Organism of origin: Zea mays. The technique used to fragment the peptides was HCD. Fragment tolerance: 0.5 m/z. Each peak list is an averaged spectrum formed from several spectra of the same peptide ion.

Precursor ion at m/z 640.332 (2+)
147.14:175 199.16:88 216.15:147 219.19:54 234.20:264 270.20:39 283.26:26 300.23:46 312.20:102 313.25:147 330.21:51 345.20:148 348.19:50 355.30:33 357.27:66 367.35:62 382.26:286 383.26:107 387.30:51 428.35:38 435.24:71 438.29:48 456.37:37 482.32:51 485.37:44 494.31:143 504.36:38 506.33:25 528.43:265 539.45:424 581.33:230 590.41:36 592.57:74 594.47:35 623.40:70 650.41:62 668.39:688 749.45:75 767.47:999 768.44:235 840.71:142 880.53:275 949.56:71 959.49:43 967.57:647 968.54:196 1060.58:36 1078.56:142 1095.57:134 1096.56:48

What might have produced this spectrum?
ALQSIVSSMESK (very strong, 99%)

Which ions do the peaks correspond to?
147.14 y1 | 216.15 y2-H2O | 234.20 y2 | 313.25 b3 | 345.20 y3-H2O | 382.26 b4-H2O | 485.37 a5 | 494.31 y4 | 539.45 y10-H2O++ | 581.33 y5 | 594.47 b6-H2O | 650.41 y6-H2O | 668.39 y6 | 749.45 y7-H2O | 767.47 y7 | 768.44 y7 isotope | 880.53 y8 | 949.56 y9-H2O | 967.57 y9 | 968.54 y9 isotope | 1078.56 y10-NH3 | 1095.57 y10 | 1096.56 y10 isotope

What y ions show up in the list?
y1, y2, y4, y5, y6, y7, y8, y9 and y10.